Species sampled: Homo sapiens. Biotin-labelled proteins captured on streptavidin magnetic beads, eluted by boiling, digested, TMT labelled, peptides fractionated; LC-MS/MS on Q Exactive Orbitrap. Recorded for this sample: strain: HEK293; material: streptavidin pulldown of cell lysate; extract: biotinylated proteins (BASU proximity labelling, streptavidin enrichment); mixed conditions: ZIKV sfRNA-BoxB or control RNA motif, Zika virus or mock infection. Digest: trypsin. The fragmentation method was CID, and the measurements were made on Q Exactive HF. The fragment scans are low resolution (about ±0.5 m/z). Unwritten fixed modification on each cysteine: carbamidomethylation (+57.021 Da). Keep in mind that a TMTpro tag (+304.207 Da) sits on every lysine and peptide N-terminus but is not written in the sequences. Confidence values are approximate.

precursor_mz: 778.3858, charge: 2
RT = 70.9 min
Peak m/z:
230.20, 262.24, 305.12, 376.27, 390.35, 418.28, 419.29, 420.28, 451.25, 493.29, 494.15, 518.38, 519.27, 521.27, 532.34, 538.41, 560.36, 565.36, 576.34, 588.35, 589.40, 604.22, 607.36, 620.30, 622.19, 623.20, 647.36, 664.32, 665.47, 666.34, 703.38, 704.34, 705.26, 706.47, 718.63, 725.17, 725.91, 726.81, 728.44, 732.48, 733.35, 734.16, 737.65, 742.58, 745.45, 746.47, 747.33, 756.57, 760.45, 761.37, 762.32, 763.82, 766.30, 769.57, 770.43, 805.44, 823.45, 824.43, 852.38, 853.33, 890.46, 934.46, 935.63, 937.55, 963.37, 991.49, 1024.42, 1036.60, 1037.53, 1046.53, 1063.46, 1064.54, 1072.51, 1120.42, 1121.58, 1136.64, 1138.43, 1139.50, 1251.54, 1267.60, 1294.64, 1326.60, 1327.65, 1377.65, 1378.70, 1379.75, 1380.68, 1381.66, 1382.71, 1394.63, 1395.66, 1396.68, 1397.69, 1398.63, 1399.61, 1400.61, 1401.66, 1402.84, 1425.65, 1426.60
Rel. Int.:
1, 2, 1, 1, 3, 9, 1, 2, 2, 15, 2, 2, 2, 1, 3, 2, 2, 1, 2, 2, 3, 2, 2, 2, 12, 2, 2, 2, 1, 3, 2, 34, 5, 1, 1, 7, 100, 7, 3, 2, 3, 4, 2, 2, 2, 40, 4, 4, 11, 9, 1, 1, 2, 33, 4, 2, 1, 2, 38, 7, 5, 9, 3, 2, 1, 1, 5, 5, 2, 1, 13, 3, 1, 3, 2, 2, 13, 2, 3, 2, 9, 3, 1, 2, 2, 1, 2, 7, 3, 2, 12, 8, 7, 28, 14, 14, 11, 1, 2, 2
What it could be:
  LNGDTEEGFNR | firm
PTMs: only the fixed ones; Elemental formula: C59[13C]7H103N17[15N]2O24; Theoretical neutral mass: 1554.7599 Da; Mass error: -1.8 ppm; Explained intensity: 36%; Cleavages seen: 9 of 10; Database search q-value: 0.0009; From protein: ATP-dependent RNA helicase DDX50 (DDX50, Q9BQ39); Observed mass: 1554.757 Da; Residues whose order the peaks leave open: G8-F9
Assigned peaks:
mz,ion
493.29,y4
622.19,y5
852.38,y7
1024.42,y9
1138.43,y10
418.28,b1
532.34,b2
589.40,b3
704.34,b4
805.44,b5
934.46,b6
1063.46,b7
1267.60,b9
1381.66,b10
733.35,y6-H2O
390.35,a1
769.57,precursor-H2O++
419.29,b1 M+1
494.15,y4 M+1
623.20,y5 M+1
705.26,b4 M+1
853.33,y7 M+1
935.63,b6 M+1
1064.54,b7 M+1
1139.50,y10 M+1
1382.71,b10 M+1